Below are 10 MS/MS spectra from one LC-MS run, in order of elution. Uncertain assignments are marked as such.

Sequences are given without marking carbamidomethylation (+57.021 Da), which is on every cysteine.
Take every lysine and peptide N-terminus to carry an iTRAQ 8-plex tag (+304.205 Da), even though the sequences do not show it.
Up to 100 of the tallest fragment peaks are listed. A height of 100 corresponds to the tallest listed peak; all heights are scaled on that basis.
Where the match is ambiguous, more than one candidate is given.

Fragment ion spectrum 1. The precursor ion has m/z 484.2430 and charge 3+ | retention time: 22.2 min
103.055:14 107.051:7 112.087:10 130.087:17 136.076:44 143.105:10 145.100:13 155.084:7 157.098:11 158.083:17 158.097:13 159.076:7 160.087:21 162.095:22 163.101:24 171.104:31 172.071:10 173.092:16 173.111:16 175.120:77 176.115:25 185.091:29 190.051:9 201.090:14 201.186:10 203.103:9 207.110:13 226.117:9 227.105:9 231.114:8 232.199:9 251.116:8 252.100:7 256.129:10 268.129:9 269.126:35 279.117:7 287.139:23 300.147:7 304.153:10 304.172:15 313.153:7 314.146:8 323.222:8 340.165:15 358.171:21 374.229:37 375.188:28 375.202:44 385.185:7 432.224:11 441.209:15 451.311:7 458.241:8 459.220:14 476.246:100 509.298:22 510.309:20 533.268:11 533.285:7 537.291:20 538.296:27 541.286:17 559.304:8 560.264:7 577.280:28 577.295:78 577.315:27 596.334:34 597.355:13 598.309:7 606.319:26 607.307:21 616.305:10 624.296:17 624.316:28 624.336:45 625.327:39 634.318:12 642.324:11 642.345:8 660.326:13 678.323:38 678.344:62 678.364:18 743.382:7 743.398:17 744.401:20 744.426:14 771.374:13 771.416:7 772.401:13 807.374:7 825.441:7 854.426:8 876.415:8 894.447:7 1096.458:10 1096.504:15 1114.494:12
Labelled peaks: -
Plausible peptides: unidentified

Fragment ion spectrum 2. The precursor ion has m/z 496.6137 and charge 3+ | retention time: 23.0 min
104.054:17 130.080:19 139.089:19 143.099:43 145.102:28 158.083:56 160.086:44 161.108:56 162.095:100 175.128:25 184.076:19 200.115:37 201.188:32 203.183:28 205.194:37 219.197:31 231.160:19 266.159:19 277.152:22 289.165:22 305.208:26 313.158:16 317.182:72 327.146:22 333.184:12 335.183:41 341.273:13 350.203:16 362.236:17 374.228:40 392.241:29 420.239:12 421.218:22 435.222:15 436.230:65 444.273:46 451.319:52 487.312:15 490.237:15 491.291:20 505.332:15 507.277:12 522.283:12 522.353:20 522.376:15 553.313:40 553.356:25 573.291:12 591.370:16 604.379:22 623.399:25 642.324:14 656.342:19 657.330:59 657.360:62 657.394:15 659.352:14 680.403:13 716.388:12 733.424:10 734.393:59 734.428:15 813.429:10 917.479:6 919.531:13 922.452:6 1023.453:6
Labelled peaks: y1 +K = 451.319, y2 +A = 522.353, y3 +T = 623.399, b1 +S = 392.241, b2 +L = 505.332, b4 +ND = 734.393, b2-H2O = 487.312, b4-H2O = 716.388, a3 = 591.370, M immonium = 104.054, tag ion = 305.208
Plausible peptides:
1. SLNDMTAK	0.85

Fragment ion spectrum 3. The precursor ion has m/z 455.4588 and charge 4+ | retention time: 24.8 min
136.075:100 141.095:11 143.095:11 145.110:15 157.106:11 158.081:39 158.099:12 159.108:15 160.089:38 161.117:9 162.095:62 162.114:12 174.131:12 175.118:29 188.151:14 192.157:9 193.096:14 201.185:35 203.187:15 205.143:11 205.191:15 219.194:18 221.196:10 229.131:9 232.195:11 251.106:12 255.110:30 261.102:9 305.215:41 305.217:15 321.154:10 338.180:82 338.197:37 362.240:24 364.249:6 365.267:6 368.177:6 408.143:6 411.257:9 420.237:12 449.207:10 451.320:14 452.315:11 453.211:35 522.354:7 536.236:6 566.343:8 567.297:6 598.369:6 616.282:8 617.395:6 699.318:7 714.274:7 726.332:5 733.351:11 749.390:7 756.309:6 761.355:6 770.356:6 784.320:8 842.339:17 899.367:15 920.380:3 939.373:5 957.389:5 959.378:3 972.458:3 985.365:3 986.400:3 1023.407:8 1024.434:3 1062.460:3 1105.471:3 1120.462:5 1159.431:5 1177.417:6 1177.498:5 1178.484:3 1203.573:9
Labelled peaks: -
Plausible peptides: unassigned

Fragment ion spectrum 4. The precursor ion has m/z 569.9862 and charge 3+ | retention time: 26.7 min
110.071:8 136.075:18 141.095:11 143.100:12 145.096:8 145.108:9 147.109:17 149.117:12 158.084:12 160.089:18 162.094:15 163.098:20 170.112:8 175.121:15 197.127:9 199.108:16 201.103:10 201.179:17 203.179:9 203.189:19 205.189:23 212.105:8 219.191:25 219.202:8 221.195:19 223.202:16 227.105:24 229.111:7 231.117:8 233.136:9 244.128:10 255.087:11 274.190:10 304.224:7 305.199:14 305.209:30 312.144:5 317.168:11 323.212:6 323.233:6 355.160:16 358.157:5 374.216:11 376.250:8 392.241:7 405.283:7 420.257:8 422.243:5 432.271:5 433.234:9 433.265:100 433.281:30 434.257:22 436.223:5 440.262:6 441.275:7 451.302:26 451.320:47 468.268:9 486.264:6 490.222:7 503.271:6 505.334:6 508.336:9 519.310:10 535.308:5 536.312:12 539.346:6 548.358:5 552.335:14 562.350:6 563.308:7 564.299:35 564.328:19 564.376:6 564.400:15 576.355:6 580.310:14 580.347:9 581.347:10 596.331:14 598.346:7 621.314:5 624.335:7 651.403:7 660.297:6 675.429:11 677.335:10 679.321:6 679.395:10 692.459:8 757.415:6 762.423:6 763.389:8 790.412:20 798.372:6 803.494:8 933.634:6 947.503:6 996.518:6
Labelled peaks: y1 +K = 451.320, y2 +L = 564.400, y3 +Q = 692.459, b1 +Q = 433.265, b4 +MPE = 790.412, y2-NH3^2 = 274.190, y3-NH3 = 675.429, y4-H2O = 803.494, a1 = 405.283, a2 = 536.312
Plausible peptides:
1. QMPEPEQLK	0.80

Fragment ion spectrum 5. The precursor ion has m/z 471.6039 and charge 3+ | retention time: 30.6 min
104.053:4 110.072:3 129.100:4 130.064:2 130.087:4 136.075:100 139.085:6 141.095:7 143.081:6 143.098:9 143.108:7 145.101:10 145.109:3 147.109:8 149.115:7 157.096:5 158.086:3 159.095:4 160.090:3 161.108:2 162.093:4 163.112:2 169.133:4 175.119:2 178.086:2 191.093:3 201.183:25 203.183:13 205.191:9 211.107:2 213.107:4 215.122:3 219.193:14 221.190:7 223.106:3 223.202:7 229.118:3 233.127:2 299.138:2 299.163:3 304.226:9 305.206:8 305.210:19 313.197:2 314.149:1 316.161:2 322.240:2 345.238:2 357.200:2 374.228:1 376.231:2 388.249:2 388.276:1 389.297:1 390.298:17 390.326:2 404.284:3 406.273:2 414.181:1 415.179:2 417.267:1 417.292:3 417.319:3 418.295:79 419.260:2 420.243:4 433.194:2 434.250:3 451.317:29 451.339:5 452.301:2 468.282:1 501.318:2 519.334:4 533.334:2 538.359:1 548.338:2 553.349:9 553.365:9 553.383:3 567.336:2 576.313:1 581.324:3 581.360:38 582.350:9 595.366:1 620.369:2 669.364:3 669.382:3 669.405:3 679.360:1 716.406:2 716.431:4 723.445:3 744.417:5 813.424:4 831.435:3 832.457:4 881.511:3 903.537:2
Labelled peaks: -
Plausible peptides: unknown

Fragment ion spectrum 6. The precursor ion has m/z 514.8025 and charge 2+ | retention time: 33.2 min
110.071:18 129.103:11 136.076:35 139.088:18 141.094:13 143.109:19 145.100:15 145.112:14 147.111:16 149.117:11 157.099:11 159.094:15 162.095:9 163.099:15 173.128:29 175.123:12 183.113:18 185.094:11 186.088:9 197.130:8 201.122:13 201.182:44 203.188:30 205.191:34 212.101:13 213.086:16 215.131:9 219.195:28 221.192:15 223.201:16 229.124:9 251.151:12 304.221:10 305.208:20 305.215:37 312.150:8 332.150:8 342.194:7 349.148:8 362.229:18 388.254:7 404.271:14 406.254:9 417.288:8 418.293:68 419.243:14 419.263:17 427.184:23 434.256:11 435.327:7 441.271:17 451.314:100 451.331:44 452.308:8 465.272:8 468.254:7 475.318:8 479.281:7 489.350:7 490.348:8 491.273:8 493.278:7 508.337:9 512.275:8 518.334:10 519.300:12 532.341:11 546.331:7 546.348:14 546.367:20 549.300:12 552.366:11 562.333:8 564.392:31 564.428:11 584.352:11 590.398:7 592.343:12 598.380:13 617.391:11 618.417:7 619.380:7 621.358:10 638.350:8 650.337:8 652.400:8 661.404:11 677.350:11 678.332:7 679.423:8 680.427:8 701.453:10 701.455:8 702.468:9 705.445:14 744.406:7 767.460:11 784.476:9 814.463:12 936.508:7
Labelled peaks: -
Plausible peptides: no reliable match

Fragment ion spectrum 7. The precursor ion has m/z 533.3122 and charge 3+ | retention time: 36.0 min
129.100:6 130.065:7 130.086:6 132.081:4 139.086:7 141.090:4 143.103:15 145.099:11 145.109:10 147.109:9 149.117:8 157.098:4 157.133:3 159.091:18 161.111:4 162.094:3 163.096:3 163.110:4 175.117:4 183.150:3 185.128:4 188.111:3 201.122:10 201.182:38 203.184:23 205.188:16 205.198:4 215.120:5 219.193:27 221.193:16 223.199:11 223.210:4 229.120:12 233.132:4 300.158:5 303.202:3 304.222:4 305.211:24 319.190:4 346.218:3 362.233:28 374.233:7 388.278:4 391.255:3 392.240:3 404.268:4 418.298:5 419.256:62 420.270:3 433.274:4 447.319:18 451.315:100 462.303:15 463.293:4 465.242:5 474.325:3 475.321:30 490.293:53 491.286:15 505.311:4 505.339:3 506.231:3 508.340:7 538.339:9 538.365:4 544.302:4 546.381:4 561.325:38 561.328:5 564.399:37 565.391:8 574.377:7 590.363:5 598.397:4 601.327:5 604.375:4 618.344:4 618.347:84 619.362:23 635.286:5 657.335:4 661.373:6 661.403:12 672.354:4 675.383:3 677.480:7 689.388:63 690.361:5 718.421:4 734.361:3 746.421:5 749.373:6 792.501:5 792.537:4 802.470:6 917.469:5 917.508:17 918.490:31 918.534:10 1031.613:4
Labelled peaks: -
Plausible peptides: unassigned

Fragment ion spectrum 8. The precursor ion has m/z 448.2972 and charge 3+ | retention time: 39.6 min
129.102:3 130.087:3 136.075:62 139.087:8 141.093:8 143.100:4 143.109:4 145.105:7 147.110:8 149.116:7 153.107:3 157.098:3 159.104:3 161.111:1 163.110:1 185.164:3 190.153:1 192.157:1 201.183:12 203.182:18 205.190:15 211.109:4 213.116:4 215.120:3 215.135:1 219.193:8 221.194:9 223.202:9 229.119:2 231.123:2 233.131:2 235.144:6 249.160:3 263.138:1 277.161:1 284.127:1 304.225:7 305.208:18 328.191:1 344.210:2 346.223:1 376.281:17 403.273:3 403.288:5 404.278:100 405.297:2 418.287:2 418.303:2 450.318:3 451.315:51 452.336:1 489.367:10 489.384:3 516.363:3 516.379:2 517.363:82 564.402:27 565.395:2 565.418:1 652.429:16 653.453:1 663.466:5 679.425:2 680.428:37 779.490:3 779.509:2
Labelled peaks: -
Plausible peptides: unknown

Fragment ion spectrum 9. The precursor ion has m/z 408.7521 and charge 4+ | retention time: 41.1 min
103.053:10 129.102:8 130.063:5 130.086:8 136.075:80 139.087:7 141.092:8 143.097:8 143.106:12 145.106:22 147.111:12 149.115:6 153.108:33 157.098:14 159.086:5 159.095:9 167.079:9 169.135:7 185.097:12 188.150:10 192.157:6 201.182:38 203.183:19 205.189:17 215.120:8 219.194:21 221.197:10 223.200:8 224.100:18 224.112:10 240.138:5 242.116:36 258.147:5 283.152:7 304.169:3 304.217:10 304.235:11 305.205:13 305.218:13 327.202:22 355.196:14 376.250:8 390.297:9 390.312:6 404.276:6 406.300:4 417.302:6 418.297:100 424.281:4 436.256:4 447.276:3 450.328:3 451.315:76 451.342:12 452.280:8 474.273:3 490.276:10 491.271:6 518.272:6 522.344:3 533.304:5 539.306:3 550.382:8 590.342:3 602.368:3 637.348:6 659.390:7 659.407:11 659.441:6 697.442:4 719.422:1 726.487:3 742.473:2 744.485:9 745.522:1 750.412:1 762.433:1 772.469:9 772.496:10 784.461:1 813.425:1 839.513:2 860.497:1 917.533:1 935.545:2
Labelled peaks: y1 +K = 451.315, y2 +V = 550.382, y3 +F = 697.442, y4 +Y = 860.497, b1 +L = 418.297, b3 +PS = 602.368, b4 +G = 659.407, b5 +L = 772.496, b6 +Y = 935.545, b6-H2O = 917.533, a1 = 390.297, a5 = 744.485, internal-PSGL = 355.196, Y immonium = 136.075
Plausible peptides:
1. LPSGLYFVK	0.80

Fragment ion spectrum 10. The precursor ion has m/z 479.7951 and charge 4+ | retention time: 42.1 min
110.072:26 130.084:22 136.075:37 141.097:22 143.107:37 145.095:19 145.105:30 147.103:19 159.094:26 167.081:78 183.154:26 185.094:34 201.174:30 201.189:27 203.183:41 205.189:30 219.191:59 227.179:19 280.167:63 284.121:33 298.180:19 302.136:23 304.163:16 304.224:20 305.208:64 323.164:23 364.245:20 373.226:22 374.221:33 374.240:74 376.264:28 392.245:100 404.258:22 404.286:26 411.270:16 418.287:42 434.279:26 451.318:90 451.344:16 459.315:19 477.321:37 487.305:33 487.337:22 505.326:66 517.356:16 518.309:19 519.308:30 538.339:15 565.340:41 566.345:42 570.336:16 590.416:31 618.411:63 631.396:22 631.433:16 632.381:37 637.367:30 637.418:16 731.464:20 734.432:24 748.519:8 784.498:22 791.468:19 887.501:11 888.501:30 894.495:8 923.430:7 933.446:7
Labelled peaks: y1 +K = 451.318, y2 +D = 566.345, y4 +PA = 734.432, y5 +G = 791.468, y6 +P = 888.501, b1 +S = 392.245, b2 +L = 505.326, b3 +L = 618.411, b5-H2O = 784.498, a1 = 364.245, a3 = 590.416, internal-PAD = 284.121
Plausible peptides:
1. SLLPSLLPGPADK	0.98

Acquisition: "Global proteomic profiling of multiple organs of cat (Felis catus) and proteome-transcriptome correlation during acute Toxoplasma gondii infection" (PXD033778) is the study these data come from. The sample analysed here came from Felis catus. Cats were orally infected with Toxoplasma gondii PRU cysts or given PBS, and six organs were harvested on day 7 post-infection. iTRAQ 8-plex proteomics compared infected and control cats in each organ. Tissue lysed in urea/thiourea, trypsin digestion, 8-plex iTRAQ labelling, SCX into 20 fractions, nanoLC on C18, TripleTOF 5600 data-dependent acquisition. The peptides result from digestion with trypsin. Note that the instrument was TripleTOF 5600.